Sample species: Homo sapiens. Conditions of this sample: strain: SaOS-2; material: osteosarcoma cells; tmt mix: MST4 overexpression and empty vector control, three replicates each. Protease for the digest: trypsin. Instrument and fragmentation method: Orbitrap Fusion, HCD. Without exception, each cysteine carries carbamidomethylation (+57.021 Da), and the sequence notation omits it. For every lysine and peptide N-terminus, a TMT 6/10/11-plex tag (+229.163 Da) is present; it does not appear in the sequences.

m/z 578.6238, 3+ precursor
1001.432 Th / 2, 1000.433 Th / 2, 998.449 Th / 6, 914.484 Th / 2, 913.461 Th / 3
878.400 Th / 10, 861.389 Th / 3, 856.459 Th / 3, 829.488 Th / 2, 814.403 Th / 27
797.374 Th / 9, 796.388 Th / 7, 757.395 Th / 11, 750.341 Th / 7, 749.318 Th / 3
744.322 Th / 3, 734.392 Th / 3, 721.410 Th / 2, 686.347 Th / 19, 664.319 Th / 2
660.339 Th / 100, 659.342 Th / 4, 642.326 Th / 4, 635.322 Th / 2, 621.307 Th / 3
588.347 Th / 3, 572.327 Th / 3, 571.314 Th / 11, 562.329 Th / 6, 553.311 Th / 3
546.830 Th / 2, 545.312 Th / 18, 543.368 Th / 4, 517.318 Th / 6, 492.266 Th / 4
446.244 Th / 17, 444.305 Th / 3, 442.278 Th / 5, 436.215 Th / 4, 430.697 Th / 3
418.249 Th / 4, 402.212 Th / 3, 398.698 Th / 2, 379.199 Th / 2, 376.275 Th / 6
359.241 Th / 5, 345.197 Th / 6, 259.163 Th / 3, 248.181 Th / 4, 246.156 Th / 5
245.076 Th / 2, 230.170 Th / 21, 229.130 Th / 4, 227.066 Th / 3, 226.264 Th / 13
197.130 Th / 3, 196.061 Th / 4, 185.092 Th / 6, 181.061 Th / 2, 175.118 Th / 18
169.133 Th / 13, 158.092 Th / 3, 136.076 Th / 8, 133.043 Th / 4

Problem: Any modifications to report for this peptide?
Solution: Yes. The peptide carries the following: oxidation on M10.

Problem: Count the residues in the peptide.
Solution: Length: 13 residues.

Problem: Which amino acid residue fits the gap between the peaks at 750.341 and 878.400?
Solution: The match is glutamine (Q): gap 128.059, residue mass 128.059.

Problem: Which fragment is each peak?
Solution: 158.092 [y1-NH3], 169.133 [internal PV-CO], 175.118 [y1], 197.130 [internal PV], 227.066 [internal DE-H2O], 229.130 [y2-NH3], 230.170 [cleaved tag], 245.076 [internal DE], 246.156 [y2], 345.197 [b1], 359.241 [y3], 418.249 [a2], 430.697 [y7-H2O++], 442.278 [y4-CH4SO], 446.244 [b2], 517.318 [a3], 545.312 [b3], 635.322 [y5], 642.326 [b4-H2O], 660.339 [b4], 686.347 [y6-CH4SO], 750.341 [y6], 757.395 [b5], 814.403 [y7-CH4SO], 856.459 [b6], 878.400 [y7]

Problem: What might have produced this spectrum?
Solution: {"DTVDPVQDEM(ox)LAR": "confident, 99%"}